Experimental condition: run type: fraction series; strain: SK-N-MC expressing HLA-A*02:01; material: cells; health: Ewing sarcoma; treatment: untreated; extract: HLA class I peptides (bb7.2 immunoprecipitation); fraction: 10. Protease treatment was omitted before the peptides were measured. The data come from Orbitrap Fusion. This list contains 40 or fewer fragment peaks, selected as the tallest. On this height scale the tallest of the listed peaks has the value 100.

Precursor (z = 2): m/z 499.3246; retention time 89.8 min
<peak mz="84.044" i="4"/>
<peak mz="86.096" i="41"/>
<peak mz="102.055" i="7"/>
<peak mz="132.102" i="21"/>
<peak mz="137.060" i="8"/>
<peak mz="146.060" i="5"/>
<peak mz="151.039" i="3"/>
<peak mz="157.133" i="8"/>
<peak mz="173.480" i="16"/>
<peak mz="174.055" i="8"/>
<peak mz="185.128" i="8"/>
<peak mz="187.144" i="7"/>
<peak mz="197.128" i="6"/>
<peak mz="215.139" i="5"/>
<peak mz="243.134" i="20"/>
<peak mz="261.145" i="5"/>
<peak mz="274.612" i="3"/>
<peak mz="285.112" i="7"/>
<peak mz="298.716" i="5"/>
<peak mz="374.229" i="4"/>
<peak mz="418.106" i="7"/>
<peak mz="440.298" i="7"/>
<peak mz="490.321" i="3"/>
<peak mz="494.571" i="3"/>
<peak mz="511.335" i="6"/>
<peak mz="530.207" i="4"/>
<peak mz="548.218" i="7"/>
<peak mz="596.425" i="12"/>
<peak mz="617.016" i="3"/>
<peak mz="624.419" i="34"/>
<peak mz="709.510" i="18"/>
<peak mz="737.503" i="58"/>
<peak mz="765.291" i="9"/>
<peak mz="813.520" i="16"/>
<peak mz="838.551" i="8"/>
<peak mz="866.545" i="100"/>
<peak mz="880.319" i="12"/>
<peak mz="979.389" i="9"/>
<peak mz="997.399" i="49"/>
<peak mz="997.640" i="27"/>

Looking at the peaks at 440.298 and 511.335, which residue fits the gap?
The gap amounts to 71.037; the matching residue is alanine (A) at residue mass 71.037.

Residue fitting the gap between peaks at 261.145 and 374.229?
The observed gap, 113.084, agrees with the residue mass of leucine or isoleucine (L/I), 113.084.

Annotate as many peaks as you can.
y1 = 132.102, y2 = 261.145, y3 = 374.229, y7 = 813.520, b2 = 185.128, b4 = 440.298, b5 = 511.335, b6 = 624.419, b7 = 737.503, b8 = 866.545, y2-H2O = 243.134, a2 = 157.133, a6 = 596.425, a7 = 709.510, a8 = 838.551, prec-H2O++ = 490.321, prec = 997.640, E-H2O immonium = 84.044, L/I immonium = 86.096, E immonium = 102.055

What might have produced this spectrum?
#1 ALVRALLEL: 99%

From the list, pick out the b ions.
b2, b4, b5, b6, b7 and b8.

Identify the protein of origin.
Armadillo repeat-containing protein 5 (ARMC5, Q96C12), residues 257 to 265.

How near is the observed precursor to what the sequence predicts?
Computed m/z 499.3239, giving +1.5 ppm error.